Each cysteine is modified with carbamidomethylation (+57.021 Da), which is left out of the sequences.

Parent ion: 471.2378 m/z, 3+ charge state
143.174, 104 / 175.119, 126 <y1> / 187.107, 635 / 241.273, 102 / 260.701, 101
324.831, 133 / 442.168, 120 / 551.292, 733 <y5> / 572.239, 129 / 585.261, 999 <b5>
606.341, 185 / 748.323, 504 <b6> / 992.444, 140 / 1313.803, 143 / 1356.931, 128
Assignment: RTPDDYIASAFR
How sure: highly likely
PTMs: none | Monoisotopic mass: 1410.6892 Da | Mass error: +1.7 ppm | Intensity explained: 55% | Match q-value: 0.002 | Protein: Putative ATP-dependent RNA helicase rha-2 (rha-2, P34305) | Residues: 429-440 | Species: Caenorhabditis elegans | Observed mass: 1410.692 Da | Stretches of unproven order: R1-D5, A8-F11

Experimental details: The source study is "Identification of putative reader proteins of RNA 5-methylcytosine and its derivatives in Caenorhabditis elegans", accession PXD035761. The specimen is from Caenorhabditis elegans. Sample details: material: whole worm lysate, RNA bait pulldown; time: gravid adult; medium: NGM plates with E. coli HB101. The digest was prepared with trypsin. Which instrument? Q Exactive. Peaks come from MaxQuant's processed lists, in which most multiply charged fragments are given as 1+.